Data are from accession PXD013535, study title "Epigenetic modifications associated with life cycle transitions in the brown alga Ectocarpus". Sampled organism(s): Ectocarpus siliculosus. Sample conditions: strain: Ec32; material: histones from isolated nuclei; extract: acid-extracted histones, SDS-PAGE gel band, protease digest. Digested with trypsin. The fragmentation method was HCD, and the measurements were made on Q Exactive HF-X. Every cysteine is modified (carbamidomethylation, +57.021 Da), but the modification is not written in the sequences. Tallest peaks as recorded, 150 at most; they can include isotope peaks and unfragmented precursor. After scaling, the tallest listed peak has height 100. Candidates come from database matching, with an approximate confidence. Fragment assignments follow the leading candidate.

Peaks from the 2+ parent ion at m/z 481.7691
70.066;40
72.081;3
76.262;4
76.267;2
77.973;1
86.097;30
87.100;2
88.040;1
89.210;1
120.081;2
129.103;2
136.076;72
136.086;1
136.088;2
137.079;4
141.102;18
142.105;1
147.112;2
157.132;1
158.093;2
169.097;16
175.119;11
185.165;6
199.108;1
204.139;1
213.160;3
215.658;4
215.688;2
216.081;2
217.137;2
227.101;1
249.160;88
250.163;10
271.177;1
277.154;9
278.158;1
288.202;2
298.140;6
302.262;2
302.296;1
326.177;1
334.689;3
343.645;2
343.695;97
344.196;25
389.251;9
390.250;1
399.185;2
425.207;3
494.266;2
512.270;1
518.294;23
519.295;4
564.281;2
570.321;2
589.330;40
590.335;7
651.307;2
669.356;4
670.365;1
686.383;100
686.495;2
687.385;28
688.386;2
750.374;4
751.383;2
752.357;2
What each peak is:
70.066 P immonium
86.097 L/I immonium
87.100 L/I immonium isotope
136.076 Y immonium
137.079 Y immonium isotope
141.102 int(PA-CO)
142.105 int(PA-CO) isotope
158.093 y1-NH3
169.097 int(PA)
175.119 y1
249.160 a2
250.163 a2 isotope
271.177 y2-NH3
277.154 b2
278.158 b2 isotope
288.202 y2
298.140 int(PAE)
334.689 y6-H2O++
343.695 y6++
344.196 y6++ isotope
389.251 y3
399.185 int(PAET)
512.270 int(PAETL)
518.294 y4
519.295 y4 isotope
589.330 y5
590.335 y5 isotope
669.356 y6-NH3
670.365 y6-NH3 isotope
686.383 y6
687.385 y6 isotope
688.386 y6 2nd isotope
Proposed peptide: YIPAETLR (99%)
Elemental formula: C44H71N11O13
Precursor error: +0.4 ppm
Explained intensity: 90%
Backbone bonds with an ion: 6 of 7
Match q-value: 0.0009
From protein: Light harvesting complex protein (LHCP32, D7FV33)